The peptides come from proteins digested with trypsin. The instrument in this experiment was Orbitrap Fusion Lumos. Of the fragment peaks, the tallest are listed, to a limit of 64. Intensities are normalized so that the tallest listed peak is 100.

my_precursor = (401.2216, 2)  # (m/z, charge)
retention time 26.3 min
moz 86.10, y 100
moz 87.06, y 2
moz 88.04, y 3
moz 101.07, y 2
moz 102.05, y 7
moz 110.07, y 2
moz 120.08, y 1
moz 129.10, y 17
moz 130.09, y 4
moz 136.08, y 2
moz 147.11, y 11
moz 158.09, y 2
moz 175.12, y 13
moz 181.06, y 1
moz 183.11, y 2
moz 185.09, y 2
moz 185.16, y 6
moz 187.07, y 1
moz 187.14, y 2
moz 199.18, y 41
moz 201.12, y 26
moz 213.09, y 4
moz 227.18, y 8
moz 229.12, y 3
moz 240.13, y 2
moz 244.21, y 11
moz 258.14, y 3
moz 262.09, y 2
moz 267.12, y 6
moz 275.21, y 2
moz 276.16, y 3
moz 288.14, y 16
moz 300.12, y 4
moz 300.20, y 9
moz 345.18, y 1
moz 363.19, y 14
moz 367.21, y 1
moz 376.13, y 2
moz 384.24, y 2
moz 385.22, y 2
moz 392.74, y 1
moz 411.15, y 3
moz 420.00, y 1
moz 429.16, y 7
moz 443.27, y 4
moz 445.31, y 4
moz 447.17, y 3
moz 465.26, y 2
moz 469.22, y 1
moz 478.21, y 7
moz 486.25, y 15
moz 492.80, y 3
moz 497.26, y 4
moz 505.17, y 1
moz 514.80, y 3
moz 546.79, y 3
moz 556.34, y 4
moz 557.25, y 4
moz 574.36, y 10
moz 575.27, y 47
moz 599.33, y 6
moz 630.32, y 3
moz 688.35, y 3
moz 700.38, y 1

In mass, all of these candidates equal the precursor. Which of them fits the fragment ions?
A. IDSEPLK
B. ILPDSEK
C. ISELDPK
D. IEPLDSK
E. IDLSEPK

B - ILPDSEK.

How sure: 98%
Labelled peaks:
m/z 86.10: immonium L/I
m/z 88.04: immonium D
m/z 102.05: immonium E
m/z 129.10: y1-H2O
m/z 130.09: y1-NH3
m/z 147.11: y1
m/z 185.09: internal-PD-CO
m/z 199.18: a2
m/z 213.09: internal-PD
m/z 227.18: b2
m/z 258.14: y2-H2O
m/z 276.16: y2
m/z 288.14: y5(2+)
m/z 300.12: internal-PDS
m/z 345.18: y3-H2O
m/z 363.19: y3
m/z 429.16: internal-PDSE
m/z 478.21: y4
m/z 557.25: y5-H2O
m/z 575.27: y5
m/z 688.35: y6